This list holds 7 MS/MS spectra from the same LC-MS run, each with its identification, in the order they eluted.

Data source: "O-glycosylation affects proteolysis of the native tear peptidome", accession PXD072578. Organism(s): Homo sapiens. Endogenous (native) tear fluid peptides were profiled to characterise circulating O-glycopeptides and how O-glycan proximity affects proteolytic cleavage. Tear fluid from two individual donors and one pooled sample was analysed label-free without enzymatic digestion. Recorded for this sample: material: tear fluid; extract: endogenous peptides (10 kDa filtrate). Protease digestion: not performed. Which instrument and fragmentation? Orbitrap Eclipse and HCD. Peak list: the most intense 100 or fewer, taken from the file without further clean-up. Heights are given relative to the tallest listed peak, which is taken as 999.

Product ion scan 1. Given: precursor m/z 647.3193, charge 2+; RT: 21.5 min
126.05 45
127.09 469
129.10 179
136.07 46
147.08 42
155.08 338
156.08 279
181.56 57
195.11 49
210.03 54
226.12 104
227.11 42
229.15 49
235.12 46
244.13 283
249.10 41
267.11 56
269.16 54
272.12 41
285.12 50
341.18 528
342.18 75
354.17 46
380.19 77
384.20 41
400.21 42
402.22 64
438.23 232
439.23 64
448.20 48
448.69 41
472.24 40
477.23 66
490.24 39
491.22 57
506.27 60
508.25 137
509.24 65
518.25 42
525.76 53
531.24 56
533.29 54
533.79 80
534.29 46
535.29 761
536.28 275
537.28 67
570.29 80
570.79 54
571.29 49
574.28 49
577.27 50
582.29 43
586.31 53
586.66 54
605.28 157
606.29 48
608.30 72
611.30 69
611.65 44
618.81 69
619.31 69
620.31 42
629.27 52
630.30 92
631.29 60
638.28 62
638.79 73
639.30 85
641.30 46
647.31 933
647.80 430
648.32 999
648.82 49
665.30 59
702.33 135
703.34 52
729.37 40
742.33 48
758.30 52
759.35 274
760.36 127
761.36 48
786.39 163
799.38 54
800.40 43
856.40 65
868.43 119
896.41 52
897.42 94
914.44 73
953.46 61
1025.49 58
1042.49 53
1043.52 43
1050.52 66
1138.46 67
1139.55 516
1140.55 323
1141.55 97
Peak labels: a2 at 127.09; y1 at 147.08; b2 at 155.08; internal PP at 195.11; y2-H2O at 226.12; y2 at 244.13; y3 at 341.18; y3 M+1 at 342.18; b4 at 380.19; y4 at 438.23; y4 M+1 at 439.23; b10++ at 477.23; b5-H2O at 490.24; b5-NH3 at 491.22; b5 at 508.25; b11++ at 525.76; y5 at 535.29; y11++ at 570.29; y11++ M+1 at 570.79; b12++ at 574.28; y12++ at 618.81; precursor-NH3++ at 638.79; y7 at 729.37; b8-NH3 at 742.33; b8 at 759.35; b8 M+1 at 760.36; b8 M+2 at 761.36; y8 at 786.39; b9 at 856.40; y9-NH3 at 897.42; y9 at 914.44; b10 at 953.46; y10-NH3 at 1025.49; y10 at 1042.49; b11 at 1050.52; y11 at 1139.55; y11 M+1 at 1140.55; y11 M+2 at 1141.55
Call: GPPQQGGHPPPPQ
Match probability: 99%
Share of listed intensity explained: 48%; Backbone bonds with an ion: 11 of 12; Protein match: Salivary acidic proline-rich phosphoprotein 1/2 (PRH1, P02810); Stretches of unproven order: G7-H8

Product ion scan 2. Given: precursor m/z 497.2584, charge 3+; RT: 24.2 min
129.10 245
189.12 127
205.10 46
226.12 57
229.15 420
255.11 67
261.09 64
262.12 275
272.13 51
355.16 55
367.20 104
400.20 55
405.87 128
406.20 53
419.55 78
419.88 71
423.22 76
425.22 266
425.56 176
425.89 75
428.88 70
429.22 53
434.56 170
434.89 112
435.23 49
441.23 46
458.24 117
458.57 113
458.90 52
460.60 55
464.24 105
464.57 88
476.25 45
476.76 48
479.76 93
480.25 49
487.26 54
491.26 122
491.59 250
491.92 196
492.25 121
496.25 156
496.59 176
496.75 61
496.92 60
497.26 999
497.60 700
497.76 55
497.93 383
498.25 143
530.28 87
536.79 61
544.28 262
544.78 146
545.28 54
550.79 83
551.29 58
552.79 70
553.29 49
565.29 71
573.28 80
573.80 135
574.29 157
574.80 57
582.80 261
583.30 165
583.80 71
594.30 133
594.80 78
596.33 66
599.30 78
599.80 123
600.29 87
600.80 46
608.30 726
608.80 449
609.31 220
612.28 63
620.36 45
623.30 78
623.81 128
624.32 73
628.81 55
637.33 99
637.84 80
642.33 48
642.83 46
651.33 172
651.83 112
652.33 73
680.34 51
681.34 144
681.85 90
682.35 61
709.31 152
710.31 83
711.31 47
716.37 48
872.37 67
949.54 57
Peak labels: y2 at 189.12; b2-H2O at 226.12; b7++ at 441.23; precursor-H2O+++ at 491.26; precursor-NH3+++ at 491.59; precursor-NH3+++ M+1 at 491.92; precursor-NH3+++ M+2 at 492.25; precursor+++ at 497.26; precursor+++ M+1 at 497.60; precursor+++ M+2 at 497.93; b9-H2O++ at 530.28; b10-H2O++ at 573.80; b10-NH3++ at 574.29; b10-NH3++ M+1 at 574.80; b10++ at 582.80; b10++ M+1 at 583.30; b10++ M+2 at 583.80; b11-H2O++ at 642.33; b11-H2O++ M+1 at 642.83; b11++ at 651.33; b11++ M+1 at 651.83; b11++ M+2 at 652.33; y12++ at 681.34; y12++ M+1 at 681.85; y12++ M+2 at 682.35; y9 at 949.54
Call: KDC(+57.02)HLARVPSHAV
Match probability: 99%
Share of listed intensity explained: 36%; Backbone bonds with an ion: 5 of 12; Protein match: Lactotransferrin (LTF, P02788); Stretches of unproven order: D2-H4, L5-R7, V8-S10, A12-V13

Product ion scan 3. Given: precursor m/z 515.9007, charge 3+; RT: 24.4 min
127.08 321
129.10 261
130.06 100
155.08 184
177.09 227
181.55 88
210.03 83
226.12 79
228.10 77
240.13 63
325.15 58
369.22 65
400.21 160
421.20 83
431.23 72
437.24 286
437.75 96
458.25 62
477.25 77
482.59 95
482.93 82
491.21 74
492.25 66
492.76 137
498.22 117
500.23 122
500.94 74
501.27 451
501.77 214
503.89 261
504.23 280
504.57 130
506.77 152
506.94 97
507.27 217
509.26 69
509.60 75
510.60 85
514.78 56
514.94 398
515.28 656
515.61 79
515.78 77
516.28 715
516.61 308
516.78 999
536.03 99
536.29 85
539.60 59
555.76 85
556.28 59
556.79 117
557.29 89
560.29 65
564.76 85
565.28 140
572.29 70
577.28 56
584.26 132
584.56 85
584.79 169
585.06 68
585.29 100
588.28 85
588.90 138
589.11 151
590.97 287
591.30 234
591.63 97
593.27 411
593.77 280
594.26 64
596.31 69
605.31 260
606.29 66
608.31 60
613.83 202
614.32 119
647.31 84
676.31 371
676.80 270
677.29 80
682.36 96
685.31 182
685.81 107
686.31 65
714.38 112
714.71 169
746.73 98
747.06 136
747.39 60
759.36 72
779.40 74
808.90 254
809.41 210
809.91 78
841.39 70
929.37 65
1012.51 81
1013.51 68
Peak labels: y2 at 177.09; b2-NH3 at 240.13; b8++ at 421.20; b10-H2O++ at 555.76; b10++ at 564.76; b11-H2O++ at 584.26; b11++ at 593.27; b11++ M+1 at 593.77; b6 at 647.31; b13-H2O++ at 676.31; b13-NH3++ at 676.80; b13++ at 685.31; b13++ M+1 at 685.81; b13++ M+2 at 686.31; b8 at 841.39
Call: KQSESSHGWTGPSTG
Match probability: 90%
Share of listed intensity explained: 16%; Backbone bonds with an ion: 5 of 14; Protein match: Filaggrin (FLG, P20930); Stretches of unproven order: K1-S6, H7-G8, W9-T10, P12-S13, T14-G15

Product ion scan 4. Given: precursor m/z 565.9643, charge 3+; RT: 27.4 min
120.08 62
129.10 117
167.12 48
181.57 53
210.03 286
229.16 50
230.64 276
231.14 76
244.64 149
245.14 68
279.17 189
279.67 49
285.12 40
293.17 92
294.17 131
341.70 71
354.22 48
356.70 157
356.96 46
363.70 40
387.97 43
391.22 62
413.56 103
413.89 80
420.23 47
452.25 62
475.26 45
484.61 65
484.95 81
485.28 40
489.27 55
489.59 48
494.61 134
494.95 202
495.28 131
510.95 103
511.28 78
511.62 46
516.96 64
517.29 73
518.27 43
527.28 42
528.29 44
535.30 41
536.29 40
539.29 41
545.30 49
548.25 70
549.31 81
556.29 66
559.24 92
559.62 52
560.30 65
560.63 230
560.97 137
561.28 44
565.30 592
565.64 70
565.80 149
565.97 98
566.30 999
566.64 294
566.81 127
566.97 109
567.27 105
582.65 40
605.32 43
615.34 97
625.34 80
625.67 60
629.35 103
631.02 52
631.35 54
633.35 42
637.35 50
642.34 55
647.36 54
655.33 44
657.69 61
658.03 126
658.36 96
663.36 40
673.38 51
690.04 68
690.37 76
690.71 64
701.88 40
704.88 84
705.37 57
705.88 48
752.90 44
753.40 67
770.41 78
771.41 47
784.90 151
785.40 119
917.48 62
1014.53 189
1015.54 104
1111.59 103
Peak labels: F immonium at 120.08; b4++ at 244.64; b5++ at 293.17; b2 at 294.17; b6++ at 341.70; b3 at 391.22; y4 at 528.29; y9++ at 556.29; precursor-NH3+++ at 560.30; precursor+++ at 565.97; y5 at 642.34; y12++ at 701.88; y6 at 770.41; y6 M+1 at 771.41; y7 at 917.48; y8 at 1014.53; y8 M+1 at 1015.54; y9 at 1111.59
Call: RHPPPPPFQNQQRP
Match probability: 99%
Share of listed intensity explained: 15%; Backbone bonds with an ion: 9 of 13; Protein match: Proline-rich protein 4 (PRR4, Q16378); Stretches of unproven order: R1-H2, Q11-P14

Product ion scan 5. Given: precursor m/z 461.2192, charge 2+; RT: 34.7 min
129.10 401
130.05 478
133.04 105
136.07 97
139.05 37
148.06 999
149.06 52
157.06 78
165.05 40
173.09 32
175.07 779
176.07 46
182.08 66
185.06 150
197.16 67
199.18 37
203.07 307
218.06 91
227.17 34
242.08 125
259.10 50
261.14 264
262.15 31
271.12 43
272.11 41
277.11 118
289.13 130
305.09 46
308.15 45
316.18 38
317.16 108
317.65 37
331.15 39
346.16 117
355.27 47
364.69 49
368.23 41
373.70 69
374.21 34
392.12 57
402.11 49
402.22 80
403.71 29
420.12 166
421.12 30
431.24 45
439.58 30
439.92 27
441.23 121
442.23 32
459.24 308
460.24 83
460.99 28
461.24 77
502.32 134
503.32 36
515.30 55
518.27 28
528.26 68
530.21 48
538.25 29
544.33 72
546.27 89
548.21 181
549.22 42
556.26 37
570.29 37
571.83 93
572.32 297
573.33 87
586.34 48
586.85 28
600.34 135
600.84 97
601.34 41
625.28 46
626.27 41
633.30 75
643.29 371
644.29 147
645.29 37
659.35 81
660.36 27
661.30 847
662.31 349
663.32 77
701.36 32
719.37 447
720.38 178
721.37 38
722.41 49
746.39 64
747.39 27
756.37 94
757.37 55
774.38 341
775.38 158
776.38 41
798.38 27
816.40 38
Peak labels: y1-H2O at 130.05; C(cam) immonium at 133.04; y1 at 148.06; y1 M+1 at 149.06; a2 at 175.07; a2 M+1 at 176.07; b2-H2O at 185.06; internal LL-CO at 199.18; b2 at 203.07; internal GC(+57.02) at 218.06; internal LL at 227.17; b3-H2O at 242.08; y2 at 261.14; y2 M+1 at 262.15; internal C(+57.02)K at 289.13; internal SGC(+57.02) at 305.09; b6++ at 331.15; internal GC(+57.02)K at 346.16; internal KLL at 355.27; a4 at 392.12; b4-H2O at 402.11; internal C(+57.02)KL at 402.22; y7++ at 403.71; b4 at 420.12; b4 M+1 at 421.12; internal GC(+57.02)KL at 459.24; internal GC(+57.02)KL M+1 at 460.24; y4 at 502.32; y4 M+1 at 503.32; internal C(+57.02)KLL at 515.30; b5-H2O at 530.21; b5 at 548.21; b5 M+1 at 549.22; a6 at 633.30; b6-H2O at 643.29; b6-H2O M+1 at 644.29; b6-H2O M+2 at 645.29; b6 at 661.30; y6-H2O at 701.36; y6 at 719.37; y6 M+1 at 720.38; a7 at 746.39; a7 M+1 at 747.39; b7-H2O at 756.37; b7-H2O M+1 at 757.37; b7 at 774.38; b7 M+1 at 775.38
Call: DSGC(+57.02)KLLE
Match probability: 98%
Share of listed intensity explained: 68%; Backbone bonds with an ion: 6 of 7; Protein match: Mammaglobin-B (SCGB2A1, O75556); Stretches of unproven order: G3-C4

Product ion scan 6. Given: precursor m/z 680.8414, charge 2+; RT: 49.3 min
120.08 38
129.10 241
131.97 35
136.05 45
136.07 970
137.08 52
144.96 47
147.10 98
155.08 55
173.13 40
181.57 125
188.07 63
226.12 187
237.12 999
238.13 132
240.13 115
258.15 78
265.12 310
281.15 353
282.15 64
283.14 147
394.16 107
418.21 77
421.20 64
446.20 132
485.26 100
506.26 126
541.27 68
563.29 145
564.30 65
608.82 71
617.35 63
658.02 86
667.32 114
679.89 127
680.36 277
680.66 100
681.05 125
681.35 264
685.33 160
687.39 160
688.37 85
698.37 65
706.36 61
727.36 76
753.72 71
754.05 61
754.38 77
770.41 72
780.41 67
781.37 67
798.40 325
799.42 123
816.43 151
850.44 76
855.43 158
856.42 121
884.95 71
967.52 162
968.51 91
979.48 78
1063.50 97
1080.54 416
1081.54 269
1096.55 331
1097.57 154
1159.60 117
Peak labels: Y immonium at 136.07; Y immonium M+1 at 137.08; internal GP at 155.08; internal PQ at 226.12; a2 at 237.12; a2 M+1 at 238.13; internal EK-H2O at 240.13; internal EK at 258.15; b2 at 265.12; y2 at 281.15; y2 M+1 at 282.15; internal GPQ at 283.14; b3 at 394.16; internal GPQY at 446.20; y4 at 506.26; y5 at 563.29; b5-H2O at 667.32; b5 at 685.33; a6 at 770.41; b6-NH3 at 781.37; b6 at 798.40; b7 at 855.43; b7 M+1 at 856.42; y8 at 967.52; b9-NH3 at 1063.50; b9 at 1080.54; y9 at 1096.55
Call: TYEKYLGPQYV
Match probability: 99%
Share of listed intensity explained: 60%; Backbone bonds with an ion: 6 of 10; Protein match: Lactotransferrin (LTF, P02788); Stretches of unproven order: T1-Y2, K4-Y5, P8-Q9, Y10-V11

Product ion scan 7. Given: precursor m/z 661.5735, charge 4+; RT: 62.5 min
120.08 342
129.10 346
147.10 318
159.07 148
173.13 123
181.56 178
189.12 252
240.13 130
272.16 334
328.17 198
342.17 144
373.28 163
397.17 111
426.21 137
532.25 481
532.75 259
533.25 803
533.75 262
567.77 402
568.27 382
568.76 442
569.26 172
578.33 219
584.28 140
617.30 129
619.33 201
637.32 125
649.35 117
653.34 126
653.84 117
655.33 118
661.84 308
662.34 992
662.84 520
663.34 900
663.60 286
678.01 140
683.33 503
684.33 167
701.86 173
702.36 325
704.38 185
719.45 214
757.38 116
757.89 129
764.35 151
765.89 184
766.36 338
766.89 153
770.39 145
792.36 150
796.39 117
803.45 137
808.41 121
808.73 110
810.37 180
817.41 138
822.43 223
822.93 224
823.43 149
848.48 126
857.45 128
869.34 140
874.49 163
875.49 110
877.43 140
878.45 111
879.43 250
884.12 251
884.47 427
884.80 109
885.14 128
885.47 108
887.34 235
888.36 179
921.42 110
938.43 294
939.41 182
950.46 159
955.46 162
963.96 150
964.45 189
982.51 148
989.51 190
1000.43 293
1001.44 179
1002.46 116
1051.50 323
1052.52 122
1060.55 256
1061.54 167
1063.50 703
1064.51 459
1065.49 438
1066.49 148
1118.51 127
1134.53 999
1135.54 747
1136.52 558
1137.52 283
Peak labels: y11-H2O++ at 578.33; y13++ at 701.86; y6 at 704.38; y14-NH3++ at 757.38; y14++ at 765.89; b14++ at 792.36; y7 at 803.45; y15++ at 822.43; y15++ M+1 at 822.93; y15++ M+2 at 823.43; y8-NH3 at 857.45; b8-H2O at 869.34; y8 at 874.49; y8 M+1 at 875.49; b8 at 887.34; y9 at 989.51; b9 at 1000.43; b9 M+1 at 1001.44; y10 at 1060.55
Call: AC(+57.02)HLSC(+57.02)SALLQDNIADAVAC(+57.02)AKRV
Match probability: 90%
Share of listed intensity explained: 14%; Backbone bonds with an ion: 9 of 23; Protein match: Lysozyme C (LYZ, P61626); Stretches of unproven order: A1-A8, D12-I14, A19-V24